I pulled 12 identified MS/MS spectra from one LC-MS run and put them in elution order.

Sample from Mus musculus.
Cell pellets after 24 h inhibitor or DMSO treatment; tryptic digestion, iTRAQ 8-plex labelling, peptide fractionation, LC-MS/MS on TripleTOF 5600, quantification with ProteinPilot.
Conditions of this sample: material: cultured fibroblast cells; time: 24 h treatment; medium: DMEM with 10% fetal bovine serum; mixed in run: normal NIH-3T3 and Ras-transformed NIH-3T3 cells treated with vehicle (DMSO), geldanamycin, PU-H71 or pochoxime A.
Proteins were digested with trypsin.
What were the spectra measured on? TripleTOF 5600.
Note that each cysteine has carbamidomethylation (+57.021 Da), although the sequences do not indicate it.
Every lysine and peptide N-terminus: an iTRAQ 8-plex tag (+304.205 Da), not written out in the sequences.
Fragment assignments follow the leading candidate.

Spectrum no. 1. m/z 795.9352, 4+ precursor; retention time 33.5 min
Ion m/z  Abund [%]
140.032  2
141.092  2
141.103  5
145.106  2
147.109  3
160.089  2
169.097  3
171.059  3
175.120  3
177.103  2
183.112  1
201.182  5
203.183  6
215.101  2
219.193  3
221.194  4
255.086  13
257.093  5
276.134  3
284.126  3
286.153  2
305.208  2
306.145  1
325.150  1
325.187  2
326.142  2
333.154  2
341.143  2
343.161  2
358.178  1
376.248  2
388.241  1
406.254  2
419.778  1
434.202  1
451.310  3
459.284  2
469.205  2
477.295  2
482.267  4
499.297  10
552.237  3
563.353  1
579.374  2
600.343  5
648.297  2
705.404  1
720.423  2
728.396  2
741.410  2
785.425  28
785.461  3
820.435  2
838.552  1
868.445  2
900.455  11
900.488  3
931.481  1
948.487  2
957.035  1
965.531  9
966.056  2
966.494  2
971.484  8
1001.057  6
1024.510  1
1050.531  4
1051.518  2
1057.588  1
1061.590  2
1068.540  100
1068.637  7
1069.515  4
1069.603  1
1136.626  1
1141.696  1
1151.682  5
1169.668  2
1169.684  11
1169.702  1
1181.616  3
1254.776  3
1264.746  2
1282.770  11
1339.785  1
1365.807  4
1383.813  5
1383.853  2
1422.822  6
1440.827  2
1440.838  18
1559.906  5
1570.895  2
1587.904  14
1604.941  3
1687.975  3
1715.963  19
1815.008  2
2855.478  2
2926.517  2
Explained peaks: y1 at 175.120, y4 at 499.297, y5 at 600.343, y6 at 728.396, y7 at 785.425, b1 at 406.254, b2 at 838.552, b2++ at 419.778, b4 at 1068.637, b5 at 1169.702, b6 at 1282.770, b7 at 1383.813, b8 at 1440.838, b9 at 1587.904, b10 at 1715.963, b11 at 1815.008, b12++ at 965.531, b13++ at 1001.057, b14++ at 1057.588, y2-NH3 at 286.153, y4-NH3 at 482.267, y10-NH3 at 1050.531, b5-H2O at 1151.682, b6-H2O at 1264.746, b7-H2O at 1365.807, b8-H2O at 1422.822, b9-NH3 at 1570.895, b9-H2O++ at 785.461, b12-NH3++ at 957.035, a5 at 1141.696, a6 at 1254.776, a9 at 1559.906, a10 at 1687.975, int. TGF at 306.145, int. GFQ at 333.154, int. TGFQ at 434.202, tag ion at 305.208
Rank 1: TKTETITGFQVDAIPANGQTPVQR
Assignment confidence: 0.99

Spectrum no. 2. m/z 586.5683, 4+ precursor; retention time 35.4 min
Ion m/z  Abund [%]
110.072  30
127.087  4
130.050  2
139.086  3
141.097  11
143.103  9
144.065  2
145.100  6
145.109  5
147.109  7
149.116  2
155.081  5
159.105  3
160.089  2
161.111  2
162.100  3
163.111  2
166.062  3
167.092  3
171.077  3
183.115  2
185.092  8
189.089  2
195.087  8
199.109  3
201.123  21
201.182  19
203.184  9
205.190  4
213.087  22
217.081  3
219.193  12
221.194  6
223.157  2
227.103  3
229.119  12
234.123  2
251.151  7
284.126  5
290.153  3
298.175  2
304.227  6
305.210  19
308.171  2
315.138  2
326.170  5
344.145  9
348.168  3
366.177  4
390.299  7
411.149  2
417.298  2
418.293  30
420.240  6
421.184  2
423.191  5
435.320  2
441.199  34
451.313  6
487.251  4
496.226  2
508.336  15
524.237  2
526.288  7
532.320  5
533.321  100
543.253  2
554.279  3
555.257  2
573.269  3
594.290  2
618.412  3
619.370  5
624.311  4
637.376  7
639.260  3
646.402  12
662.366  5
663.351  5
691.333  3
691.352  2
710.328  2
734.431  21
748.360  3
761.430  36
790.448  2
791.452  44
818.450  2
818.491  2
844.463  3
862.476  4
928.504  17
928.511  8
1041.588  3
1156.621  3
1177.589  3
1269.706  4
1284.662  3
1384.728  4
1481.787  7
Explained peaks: y1 at 451.313, y2 at 508.336, y3 at 637.376, y4 at 734.431, y5 at 791.452, y6 at 928.511, y7 at 1041.588, y8 at 1156.621, y9 at 1269.706, y10 at 1384.728, y11 at 1481.787, b1 at 418.293, b2 at 533.321, b3 at 646.402, b4 at 761.430, b5 at 862.476, y3-H2O at 619.370, b5-H2O at 844.463, b9-H2O at 1284.662, a1 at 390.299, a3 at 618.412, int. GP-CO at 127.087, int. GP at 155.081, int. HG-CO at 167.092, int. PD-CO at 185.092, int. HG at 195.087, int. TP at 199.109, int. DI-CO at 201.123, int. PD at 213.087, int. DT at 217.081, int. PE at 227.103, int. DI at 229.119, int. IHG at 308.171, int. PDI at 326.170, int. DID at 344.145, int. DIH at 366.177, int. PDID at 441.199, int. PDIDI at 554.279, int. PDIDIH at 691.333, H immonium at 110.072, tag ion at 305.210
Rank 1: LDIDTPDIDIHGPEGK
Assignment confidence: 0.99

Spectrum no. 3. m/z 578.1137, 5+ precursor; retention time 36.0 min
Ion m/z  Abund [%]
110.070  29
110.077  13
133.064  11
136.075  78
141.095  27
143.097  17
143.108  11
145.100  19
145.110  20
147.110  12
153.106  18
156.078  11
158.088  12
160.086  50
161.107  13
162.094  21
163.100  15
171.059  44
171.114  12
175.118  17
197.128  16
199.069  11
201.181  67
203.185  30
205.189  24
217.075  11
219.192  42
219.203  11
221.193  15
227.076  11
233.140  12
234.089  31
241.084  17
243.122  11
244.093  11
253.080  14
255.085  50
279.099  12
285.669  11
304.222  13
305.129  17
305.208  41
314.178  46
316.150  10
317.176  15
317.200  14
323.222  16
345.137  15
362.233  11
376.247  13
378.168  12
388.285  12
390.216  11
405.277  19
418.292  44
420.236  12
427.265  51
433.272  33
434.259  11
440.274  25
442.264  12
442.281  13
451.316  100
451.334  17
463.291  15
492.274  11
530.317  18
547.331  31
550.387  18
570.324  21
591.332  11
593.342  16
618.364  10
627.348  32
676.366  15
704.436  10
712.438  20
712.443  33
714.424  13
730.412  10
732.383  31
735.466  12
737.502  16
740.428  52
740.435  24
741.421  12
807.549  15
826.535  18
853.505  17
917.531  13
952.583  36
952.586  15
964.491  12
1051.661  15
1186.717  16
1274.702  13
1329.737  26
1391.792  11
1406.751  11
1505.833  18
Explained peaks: y1 at 451.316, y2 at 550.387, y4 at 735.466, b1 at 362.233, b2 at 433.272, b3 at 570.324, b3++ at 285.669, b4 at 627.348, b4++ at 314.178, b5 at 740.435, b6 at 853.505, b6++ at 427.265, b7 at 952.586, b8 at 1051.661, b10 at 1329.737, a2 at 405.277, a5 at 712.438, int. DVT at 316.150, int. VYD at 378.168, H immonium at 110.070, Y immonium at 136.075
Rank 1: GAHGIIVVYDVTDQESYANVK
Assignment confidence: 0.99

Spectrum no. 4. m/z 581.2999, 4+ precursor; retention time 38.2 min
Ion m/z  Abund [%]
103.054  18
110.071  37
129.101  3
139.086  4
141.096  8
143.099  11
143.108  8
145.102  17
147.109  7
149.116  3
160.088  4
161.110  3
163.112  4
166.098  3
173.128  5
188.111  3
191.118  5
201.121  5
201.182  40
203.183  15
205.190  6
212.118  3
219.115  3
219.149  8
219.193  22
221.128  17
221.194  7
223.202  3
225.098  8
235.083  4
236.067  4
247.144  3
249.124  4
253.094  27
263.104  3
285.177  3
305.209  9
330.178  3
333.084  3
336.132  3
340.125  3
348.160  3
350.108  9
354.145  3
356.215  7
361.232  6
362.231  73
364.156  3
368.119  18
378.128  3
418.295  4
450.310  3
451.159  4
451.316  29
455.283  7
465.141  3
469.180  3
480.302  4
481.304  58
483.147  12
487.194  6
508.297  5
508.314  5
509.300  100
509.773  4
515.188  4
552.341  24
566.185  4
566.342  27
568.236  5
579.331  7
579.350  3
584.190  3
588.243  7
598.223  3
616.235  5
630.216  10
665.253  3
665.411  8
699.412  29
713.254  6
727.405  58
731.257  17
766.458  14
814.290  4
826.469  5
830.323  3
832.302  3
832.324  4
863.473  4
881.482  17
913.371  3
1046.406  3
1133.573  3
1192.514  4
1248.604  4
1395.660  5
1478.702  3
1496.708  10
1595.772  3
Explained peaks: y1 at 451.316, y2 at 566.342, y3 at 665.411, y4 at 766.458, y5 at 881.482, y6++ at 509.773, y7 at 1133.573, y8 at 1248.604, y9 at 1395.660, y10 at 1496.708, y11 at 1595.772, b1 at 362.231, b2 at 509.300, b4 at 727.405, b5 at 826.469, y5-H2O at 863.473, y10-H2O at 1478.702, a2 at 481.304, a3 at 552.341, a4 at 699.412, int. VT-CO at 173.128, int. VT at 201.121, int. FV-CO at 219.149, int. TF-CO at 221.128, int. DH-CO at 225.098, int. FV at 247.144, int. TF at 249.124, int. DH at 253.094, int. DDH at 368.119, int. FDD at 378.128, int. DDHD at 483.147, int. FDDH at 515.188, H immonium at 110.071, tag ion at 305.209
Rank 1: GFAFVTFDDHDTVDK
Assignment confidence: 0.99

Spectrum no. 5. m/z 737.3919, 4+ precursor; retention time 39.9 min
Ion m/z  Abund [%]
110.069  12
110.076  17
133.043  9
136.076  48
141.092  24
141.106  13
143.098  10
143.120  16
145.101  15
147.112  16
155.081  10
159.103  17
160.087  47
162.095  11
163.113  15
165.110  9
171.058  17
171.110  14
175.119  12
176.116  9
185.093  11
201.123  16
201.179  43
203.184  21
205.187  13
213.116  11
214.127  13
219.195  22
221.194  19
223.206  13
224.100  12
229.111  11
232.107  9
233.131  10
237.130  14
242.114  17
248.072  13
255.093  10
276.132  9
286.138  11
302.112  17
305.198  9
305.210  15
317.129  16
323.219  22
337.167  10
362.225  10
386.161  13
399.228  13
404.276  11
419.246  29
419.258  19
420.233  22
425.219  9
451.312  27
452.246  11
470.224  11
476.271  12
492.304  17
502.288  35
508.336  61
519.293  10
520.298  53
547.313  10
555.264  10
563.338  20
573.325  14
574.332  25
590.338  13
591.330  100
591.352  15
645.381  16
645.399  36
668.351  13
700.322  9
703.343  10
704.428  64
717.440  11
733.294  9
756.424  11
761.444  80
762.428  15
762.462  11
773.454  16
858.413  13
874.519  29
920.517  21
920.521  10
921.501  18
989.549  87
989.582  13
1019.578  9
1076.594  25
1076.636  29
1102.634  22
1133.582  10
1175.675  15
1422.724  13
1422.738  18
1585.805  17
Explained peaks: y1 at 451.312, y2 at 508.336, y3 at 645.399, y4 at 773.454, y5 at 920.521, y6 at 1019.578, y7 at 1076.636, y8 at 1175.675, y9++ at 668.351, y10 at 1422.738, y11 at 1585.805, b1 at 419.258, b2 at 520.298, b3 at 591.330, b4 at 704.428, b5 at 761.444, b6 at 874.519, b7 at 989.549, b8 at 1102.634, y4-NH3 at 756.424, y5-NH3++ at 452.246, b2-H2O at 502.288, b3-H2O at 573.325, a2 at 492.304, a3 at 563.338, int. IG at 171.110, int. FQ at 276.132, int. GID at 286.138, H immonium at 110.069, C(cam) immonium at 133.043, Y immonium at 136.076, tag ion at 305.210
Rank 1: NTAIGIDLGTTYSCVGVFQHGK
Assignment confidence: 0.99

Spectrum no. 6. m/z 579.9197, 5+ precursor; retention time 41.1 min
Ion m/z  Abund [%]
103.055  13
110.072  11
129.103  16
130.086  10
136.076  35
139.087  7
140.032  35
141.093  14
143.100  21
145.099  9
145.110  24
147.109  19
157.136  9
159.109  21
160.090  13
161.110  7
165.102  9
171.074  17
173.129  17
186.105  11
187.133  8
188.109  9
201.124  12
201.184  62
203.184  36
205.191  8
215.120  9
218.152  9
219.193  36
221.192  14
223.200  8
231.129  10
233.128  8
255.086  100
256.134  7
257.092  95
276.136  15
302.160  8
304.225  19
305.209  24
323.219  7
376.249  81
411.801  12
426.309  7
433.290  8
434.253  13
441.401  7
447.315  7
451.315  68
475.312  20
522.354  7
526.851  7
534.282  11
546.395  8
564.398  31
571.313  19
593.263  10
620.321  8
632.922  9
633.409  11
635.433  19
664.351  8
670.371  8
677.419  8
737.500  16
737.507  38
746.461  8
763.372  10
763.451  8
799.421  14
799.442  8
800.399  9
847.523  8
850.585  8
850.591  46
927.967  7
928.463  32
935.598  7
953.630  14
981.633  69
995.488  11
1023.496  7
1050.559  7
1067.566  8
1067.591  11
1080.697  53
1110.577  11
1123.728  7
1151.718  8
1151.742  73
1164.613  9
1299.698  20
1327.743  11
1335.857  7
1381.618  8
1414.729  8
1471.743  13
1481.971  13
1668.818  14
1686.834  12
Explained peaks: y1 at 451.315, y2 at 564.398, y3 at 635.433, y16++ at 1050.559, b1 at 376.249, b2 at 475.312, b7 at 1067.591, b7++ at 534.282, b8 at 1164.613, b9++ at 664.351, b10 at 1414.729, b11 at 1471.743, b12++ at 800.399, b13 at 1686.834, y4-NH3 at 746.461, b13-H2O at 1668.818, b15-H2O++ at 927.967, b15-NH3++ at 928.463, a2 at 447.315, Y immonium at 136.076, tag ion at 305.209
Rank 1: AVTGYRDPYSGQSVSLFQALK
Assignment confidence: 0.99

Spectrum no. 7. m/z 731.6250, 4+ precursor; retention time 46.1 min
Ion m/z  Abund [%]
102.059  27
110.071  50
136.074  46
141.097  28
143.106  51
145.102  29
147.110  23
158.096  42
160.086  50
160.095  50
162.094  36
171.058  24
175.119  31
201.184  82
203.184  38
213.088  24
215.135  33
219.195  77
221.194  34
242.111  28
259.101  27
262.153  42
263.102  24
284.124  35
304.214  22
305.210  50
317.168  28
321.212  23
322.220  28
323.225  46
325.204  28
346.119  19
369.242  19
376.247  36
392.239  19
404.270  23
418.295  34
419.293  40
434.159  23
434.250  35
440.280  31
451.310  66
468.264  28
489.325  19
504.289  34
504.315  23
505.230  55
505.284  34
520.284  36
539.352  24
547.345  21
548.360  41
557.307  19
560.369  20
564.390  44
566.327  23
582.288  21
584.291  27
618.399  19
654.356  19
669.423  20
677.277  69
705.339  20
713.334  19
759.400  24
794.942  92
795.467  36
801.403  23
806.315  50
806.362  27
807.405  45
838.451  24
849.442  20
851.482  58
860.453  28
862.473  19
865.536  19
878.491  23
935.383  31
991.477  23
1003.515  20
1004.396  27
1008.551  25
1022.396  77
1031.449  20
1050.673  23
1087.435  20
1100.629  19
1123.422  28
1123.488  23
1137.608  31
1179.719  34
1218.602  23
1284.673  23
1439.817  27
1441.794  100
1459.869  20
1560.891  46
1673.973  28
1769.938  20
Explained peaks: y1 at 175.119, y2 at 262.153, y4 at 505.230, y6 at 677.277, y7 at 806.315, y8 at 935.383, y9 at 1022.396, y10 at 1123.422, b1 at 434.250, b2 at 505.284, b4 at 1050.673, b5 at 1179.719, b7 at 1441.794, b8++ at 794.942, b9++ at 851.482, y1-NH3 at 158.096, y9-H2O at 1004.396, tag ion at 305.210
Rank 1: EALKEFDFLVTSEEGDNESR
Assignment confidence: 0.99

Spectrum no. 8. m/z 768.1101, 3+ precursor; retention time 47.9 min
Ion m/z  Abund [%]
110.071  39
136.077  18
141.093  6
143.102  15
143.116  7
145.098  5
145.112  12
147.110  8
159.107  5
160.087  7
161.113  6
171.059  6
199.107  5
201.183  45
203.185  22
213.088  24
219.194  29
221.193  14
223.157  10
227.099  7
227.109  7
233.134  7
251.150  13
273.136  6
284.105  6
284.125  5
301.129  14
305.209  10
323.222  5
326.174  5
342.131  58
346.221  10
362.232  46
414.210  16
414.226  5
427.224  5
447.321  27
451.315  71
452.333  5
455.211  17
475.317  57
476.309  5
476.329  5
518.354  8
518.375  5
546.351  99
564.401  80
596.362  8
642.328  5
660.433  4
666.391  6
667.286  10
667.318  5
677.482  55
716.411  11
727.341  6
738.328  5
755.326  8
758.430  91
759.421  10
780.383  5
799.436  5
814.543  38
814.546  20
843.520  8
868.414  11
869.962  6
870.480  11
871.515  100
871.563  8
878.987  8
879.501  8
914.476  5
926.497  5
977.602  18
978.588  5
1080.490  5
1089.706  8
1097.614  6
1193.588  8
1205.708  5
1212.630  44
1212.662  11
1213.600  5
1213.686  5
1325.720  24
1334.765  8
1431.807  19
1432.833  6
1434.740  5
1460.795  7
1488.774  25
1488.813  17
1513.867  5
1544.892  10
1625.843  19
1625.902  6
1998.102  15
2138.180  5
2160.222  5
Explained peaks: y1 at 451.315, y2 at 564.401, y3 at 677.482, y4 at 814.546, y5 at 977.602, y7 at 1205.708, y8 at 1334.765, y9 at 1431.807, y9++ at 716.411, y10 at 1544.892, y12++ at 878.987, b1 at 362.232, b2 at 475.317, b3 at 546.351, b5 at 758.430, b6 at 871.515, b8 at 1097.614, b9 at 1212.630, b10 at 1325.720, b11 at 1488.774, b12 at 1625.843, b13++ at 869.962, b14++ at 926.497, y12-NH3++ at 870.480, a2 at 447.321, a3 at 518.354, a6 at 843.520, int. PD at 213.088, int. HL at 251.150, int. APD at 284.125, int. YH at 301.129, int. LYH at 414.210, int. DLPE at 455.211, int. PDLPED at 667.286, int. PEDLYH at 755.326, H immonium at 110.071, Y immonium at 136.077, tag ion at 305.209
Rank 1: GLAPDLPEDLYHLIK
Assignment confidence: 0.99

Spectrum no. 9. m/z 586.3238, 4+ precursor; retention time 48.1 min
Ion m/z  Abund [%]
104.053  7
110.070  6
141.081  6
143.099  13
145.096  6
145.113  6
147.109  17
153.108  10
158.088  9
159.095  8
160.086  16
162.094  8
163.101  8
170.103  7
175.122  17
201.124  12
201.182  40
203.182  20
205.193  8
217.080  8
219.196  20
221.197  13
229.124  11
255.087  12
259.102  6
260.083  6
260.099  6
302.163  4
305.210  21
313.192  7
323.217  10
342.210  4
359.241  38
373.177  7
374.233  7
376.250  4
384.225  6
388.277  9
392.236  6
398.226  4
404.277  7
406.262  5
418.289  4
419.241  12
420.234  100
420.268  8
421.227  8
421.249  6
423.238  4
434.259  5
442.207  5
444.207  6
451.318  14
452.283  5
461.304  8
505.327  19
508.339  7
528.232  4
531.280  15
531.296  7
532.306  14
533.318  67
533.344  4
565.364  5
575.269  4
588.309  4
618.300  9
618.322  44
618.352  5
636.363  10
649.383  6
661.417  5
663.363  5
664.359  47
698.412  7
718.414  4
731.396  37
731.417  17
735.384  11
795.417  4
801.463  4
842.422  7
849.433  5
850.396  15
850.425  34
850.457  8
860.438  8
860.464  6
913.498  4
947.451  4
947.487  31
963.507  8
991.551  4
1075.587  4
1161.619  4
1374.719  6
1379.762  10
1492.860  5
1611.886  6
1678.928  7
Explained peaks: y1 at 175.122, y3 at 359.241, y5 at 531.296, y6 at 618.322, y7 at 731.396, y8 at 860.438, y9 at 947.487, y10 at 1379.762, y11 at 1492.860, y13 at 1678.928, b1 at 420.234, b2 at 533.318, b3 at 664.359, b5 at 850.425, b6 at 963.507, b7++ at 698.412, b9 at 1611.886, y3-NH3 at 342.210, y4-NH3++ at 229.124, y8-H2O at 842.422, b15-H2O++ at 1075.587, a2 at 505.327, a3 at 636.363, int. IS at 201.124, int. SE at 217.080, int. KSE at 649.383, int. DLK at 661.417, M immonium at 104.053, tag ion at 305.210
Rank 1: DLMADLKSEISGDLAR
Assignment confidence: 0.99

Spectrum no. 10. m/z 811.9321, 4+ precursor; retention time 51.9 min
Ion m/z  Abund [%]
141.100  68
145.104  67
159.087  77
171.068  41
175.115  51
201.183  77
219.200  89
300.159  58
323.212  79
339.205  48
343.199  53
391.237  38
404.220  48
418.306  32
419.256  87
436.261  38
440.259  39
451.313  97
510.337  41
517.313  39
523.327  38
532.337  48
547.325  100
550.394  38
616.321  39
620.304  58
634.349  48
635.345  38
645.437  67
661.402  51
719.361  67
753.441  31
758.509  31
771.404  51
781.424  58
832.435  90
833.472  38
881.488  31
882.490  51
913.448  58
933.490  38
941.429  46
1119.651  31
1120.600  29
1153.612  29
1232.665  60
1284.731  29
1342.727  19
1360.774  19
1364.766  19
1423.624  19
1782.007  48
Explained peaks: y3 at 404.220, y5 at 620.304, y6 at 719.361, y8 at 933.490, y10 at 1232.665, b1 at 419.256, b2 at 547.325, b3 at 634.349, b4 at 781.424, b5 at 941.429, y12-H2O++ at 881.488, a5 at 913.448
Rank 1: NQSFCPTVNLDKLWTLVSEQTR
Assignment confidence: 0.90

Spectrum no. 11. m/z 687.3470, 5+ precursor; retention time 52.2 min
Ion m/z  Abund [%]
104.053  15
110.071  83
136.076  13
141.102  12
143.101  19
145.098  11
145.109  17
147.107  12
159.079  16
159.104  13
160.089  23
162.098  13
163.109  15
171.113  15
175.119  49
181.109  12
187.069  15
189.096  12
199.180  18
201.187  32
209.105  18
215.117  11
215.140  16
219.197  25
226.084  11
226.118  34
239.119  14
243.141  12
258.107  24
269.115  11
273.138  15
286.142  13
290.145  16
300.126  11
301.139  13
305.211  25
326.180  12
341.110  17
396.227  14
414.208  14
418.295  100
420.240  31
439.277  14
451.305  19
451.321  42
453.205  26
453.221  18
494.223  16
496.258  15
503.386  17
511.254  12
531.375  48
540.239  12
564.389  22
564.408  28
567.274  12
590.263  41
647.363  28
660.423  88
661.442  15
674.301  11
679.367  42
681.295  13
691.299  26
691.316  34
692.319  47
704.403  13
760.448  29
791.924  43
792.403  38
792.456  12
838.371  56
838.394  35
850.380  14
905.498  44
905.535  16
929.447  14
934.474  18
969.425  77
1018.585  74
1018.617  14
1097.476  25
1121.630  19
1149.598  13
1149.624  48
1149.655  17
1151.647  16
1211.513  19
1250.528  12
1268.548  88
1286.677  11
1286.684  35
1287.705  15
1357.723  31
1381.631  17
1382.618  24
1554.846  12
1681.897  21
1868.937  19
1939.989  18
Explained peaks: y1 at 175.119, y2 at 290.145, y3 at 453.205, y4 at 590.263, y5 at 691.316, y6 at 838.394, y7 at 969.425, y8 at 1097.476, y9 at 1211.513, y10 at 1268.548, y11 at 1381.631, b1 at 418.295, b2 at 531.375, b3 at 660.423, b5 at 905.498, b6 at 1018.585, b7 at 1149.624, b8 at 1286.684, b9 at 1357.723, b9++ at 679.367, b11++ at 791.924, b12 at 1681.897, b14++ at 934.474, y5-NH3 at 674.301, y8-H2O++ at 540.239, y10-H2O at 1250.528, a2 at 503.386, a7 at 1121.630, int. VA at 171.113, int. HA-CO at 181.109, int. AD at 187.069, int. HA at 209.105, int. PQ at 226.118, int. ADA at 258.107, int. GNQ at 300.126, M immonium at 104.053, H immonium at 110.071, Y immonium at 136.076, tag ion at 305.211
Rank 1: LLEMNLMHAPQVADAILGNQMFTHYDR
Assignment confidence: 0.99

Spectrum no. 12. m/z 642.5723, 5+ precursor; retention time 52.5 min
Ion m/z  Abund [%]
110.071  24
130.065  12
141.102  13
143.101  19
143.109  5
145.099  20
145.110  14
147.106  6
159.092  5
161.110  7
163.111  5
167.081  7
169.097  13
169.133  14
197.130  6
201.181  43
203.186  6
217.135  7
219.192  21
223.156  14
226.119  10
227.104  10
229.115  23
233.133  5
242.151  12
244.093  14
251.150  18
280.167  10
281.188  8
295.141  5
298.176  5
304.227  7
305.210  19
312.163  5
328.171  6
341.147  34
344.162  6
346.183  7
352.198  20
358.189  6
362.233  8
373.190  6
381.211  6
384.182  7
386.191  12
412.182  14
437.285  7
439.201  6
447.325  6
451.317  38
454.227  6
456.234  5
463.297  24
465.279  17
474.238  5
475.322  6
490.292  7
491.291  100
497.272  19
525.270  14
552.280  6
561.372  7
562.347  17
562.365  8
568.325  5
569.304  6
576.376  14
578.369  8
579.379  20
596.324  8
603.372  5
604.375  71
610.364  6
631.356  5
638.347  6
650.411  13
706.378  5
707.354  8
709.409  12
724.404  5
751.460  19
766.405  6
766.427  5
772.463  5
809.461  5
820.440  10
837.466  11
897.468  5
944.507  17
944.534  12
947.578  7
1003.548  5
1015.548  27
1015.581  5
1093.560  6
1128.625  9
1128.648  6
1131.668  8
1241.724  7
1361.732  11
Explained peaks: y1 at 451.317, y2 at 579.379, y3 at 650.411, y4 at 751.460, y6 at 947.578, y8 at 1131.668, b1 at 491.291, b2 at 604.375, b4 at 772.463, b6 at 944.507, b7 at 1015.548, b8 at 1128.625, b9 at 1241.724, y2-NH3 at 562.347, a1 at 463.297, a2 at 576.376, int. PAG at 226.119, int. AGD at 244.093, int. LPS-H2O at 280.167, int. LPS at 298.176, int. PAGD at 341.147, int. TIH at 352.198, int. LQM at 373.190, int. PSPV at 381.211, int. PAGDA at 412.182, int. ITIH at 465.279, int. QMIT at 474.238, int. PVTAQ at 497.272, H immonium at 110.071, W immonium at 159.092, tag ion at 305.210
Rank 1: WLPAGDALLQMITIHLPSPVTAQK
Assignment confidence: 0.99